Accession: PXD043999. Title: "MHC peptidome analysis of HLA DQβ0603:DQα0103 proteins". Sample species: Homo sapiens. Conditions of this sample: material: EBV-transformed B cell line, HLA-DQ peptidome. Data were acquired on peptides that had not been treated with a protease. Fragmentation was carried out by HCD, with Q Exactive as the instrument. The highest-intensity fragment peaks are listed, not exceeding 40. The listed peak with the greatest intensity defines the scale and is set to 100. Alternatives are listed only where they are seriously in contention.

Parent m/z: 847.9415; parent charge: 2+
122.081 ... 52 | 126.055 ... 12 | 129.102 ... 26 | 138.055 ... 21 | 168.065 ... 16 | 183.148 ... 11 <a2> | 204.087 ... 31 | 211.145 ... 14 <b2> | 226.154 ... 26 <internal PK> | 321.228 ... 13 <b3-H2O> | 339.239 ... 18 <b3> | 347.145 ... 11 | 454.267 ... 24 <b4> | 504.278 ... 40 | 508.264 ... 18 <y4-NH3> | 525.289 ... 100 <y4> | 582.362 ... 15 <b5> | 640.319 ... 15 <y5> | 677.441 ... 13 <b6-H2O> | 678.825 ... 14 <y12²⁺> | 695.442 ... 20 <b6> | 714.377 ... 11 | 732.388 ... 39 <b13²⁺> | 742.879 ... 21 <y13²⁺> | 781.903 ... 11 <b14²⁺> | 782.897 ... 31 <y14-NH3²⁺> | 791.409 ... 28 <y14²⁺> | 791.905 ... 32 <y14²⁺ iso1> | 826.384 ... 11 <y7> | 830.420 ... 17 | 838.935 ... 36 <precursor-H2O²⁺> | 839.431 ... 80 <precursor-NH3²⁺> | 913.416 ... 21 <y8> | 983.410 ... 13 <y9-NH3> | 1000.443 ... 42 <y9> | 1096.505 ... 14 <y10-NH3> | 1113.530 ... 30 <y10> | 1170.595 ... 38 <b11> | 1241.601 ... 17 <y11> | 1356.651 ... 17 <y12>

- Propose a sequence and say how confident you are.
  LPKDKLSSADDHRVN 0.99

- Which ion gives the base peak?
  The ion observed at m/z 525.289 is y4. It represents the last 4 residues (HRVN), charge 1+.

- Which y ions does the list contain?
  y4, y5, y7, y8, y9, y10, y11, y12, y13 and y14.

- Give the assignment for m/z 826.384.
  m/z 826.384 is due to y7, that is, the last 7 residues (ADDHRVN), charge 1+.